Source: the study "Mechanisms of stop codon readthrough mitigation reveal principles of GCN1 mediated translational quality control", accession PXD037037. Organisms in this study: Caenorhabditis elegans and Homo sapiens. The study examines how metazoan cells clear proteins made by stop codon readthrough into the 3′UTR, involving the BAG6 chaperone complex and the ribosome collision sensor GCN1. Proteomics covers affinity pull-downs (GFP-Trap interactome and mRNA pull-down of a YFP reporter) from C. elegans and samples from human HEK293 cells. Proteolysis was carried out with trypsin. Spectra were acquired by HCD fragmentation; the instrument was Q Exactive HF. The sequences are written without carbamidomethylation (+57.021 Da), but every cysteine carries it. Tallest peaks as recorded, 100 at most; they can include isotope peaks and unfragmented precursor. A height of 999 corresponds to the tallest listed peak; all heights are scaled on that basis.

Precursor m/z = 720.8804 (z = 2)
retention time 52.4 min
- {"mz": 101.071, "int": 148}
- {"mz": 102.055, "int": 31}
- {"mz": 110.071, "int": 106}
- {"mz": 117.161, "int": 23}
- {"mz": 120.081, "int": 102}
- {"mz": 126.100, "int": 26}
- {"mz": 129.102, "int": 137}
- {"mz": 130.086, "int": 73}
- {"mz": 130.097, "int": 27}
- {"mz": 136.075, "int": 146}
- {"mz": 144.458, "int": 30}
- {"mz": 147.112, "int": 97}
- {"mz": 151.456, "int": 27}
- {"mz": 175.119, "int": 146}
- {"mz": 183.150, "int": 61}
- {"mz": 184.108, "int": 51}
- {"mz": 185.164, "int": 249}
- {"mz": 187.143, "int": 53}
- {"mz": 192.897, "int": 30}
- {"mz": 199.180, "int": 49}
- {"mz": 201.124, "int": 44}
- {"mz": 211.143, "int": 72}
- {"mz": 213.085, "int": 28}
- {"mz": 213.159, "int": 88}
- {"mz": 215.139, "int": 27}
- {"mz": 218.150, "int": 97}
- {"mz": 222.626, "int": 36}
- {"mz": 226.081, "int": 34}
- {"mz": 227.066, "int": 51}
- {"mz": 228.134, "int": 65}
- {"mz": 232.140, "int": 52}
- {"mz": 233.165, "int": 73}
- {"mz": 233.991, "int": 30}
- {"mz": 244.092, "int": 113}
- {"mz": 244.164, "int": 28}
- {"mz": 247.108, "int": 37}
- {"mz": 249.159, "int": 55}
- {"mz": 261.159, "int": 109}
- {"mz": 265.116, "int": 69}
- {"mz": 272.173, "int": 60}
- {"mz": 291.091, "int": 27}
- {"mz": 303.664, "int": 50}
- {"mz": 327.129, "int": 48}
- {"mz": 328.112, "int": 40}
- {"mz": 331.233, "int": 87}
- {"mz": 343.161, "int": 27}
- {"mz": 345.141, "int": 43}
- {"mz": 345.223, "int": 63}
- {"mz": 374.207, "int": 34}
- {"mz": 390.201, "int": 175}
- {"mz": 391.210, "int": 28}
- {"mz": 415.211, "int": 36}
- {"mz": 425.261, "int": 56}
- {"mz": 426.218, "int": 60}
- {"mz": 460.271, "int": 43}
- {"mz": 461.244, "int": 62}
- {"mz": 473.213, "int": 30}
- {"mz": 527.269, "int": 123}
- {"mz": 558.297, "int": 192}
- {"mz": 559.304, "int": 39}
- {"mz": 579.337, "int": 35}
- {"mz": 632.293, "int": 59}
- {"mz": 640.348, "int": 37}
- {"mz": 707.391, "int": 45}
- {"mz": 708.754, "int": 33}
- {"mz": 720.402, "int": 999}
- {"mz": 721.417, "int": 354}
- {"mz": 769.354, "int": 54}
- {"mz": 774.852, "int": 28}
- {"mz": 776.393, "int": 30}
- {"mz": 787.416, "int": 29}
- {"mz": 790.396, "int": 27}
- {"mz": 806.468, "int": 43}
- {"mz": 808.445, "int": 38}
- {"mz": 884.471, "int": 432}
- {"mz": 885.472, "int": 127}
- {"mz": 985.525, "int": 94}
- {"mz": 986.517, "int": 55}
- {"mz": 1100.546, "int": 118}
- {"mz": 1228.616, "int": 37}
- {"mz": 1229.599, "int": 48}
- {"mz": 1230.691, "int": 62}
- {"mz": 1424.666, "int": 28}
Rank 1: LVQDTPFLTGHGR (very high, 99%)
Molecular formula: C64H101N19O19
Mass error: -4.1 ppm
Measured neutral mass: 1439.746 Da
Residues whose order the peaks leave open: L1-V2, G10-H11
Labelled peaks: 101.07 (immonium Q); 110.07 (immonium H); 120.08 (immonium F); 175.12 (y1); 185.16 (a2); 213.16 (b2); 232.14 (y2); 327.13 (internal QDT-H2O); 343.16 (internal VQD); 345.14 (internal QDT); 426.22 (y4); 527.27 (y5); 640.35 (y6); 787.42 (y7); 884.47 (y8); 885.47 (y8 isotope); 985.53 (y9); 1100.55 (y10); 1228.62 (y11)